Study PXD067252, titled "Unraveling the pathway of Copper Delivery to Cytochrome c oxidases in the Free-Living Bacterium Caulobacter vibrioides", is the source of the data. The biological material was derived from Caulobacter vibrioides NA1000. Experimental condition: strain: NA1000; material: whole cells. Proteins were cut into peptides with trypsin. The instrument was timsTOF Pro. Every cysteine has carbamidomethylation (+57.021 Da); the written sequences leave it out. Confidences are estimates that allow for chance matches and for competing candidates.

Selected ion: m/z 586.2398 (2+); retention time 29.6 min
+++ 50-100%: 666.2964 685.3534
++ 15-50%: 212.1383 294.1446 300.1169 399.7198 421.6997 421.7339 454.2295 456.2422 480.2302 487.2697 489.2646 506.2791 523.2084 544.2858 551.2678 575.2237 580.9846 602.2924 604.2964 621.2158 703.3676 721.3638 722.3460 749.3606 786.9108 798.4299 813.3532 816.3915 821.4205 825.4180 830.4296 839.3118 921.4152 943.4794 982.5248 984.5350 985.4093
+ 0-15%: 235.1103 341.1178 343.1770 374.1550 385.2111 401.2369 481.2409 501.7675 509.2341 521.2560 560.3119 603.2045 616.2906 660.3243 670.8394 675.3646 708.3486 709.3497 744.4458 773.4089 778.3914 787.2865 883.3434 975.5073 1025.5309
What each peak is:
294.1446,y2
480.2302,y3
551.2678,y4
666.2964,y5
813.3532,y6
985.4093,y8
621.2158,b6
487.2697,y4-CH4SO
602.2924,y5-CH4SO
749.3606,y6-CH4SO
921.4152,y8-CH4SO
603.2045,b6-H2O
First choice: ADGDFDAWM[Oxidation]K
Certainty: almost certain, 99%
Alternative assignments: n/a
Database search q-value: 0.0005; Organism: Caulobacter vibrioides